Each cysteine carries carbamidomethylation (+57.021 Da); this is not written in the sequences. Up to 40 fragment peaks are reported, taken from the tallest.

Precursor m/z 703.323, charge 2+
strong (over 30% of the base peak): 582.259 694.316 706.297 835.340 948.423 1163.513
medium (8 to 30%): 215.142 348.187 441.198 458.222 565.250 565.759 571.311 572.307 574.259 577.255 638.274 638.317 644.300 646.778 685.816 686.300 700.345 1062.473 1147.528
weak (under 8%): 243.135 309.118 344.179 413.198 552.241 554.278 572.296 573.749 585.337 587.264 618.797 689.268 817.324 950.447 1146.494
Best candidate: IETNLEENDSNK
Estimated probability: 99%
Molecular formula: C56H92N16O26; Matched intensity: 73%; Observed mass: 1404.631 Da; Residues the ladder does not order: N8-D9, S10-K12
Annotated peaks:
ion	m/z
y7	835.340
p-18^2	694.316
y10	1163.513
y6	706.297
y10^2	582.259
y8	948.423
y9	1062.473
b5	571.311
y3	348.187
y5	577.255
b4	458.222
y11-17^2	638.274
a2	215.142
b6	700.345
b4-17	441.198
y11^2	646.778
y6-17	689.268
y10-17	1146.494
y7-18	817.324
y10-17^2	573.749
b5-17	554.278
b3	344.179
b2	243.135

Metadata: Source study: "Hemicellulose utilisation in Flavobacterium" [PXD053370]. Biological source: Flavobacterium sp. F52. Sample conditions: strain: DSM2064 (UW101); material: whole cells; medium: minimal A medium with xyloglucan. Enzymatic digestion was performed using trypsin. For these measurements the instrument was Orbitrap Fusion.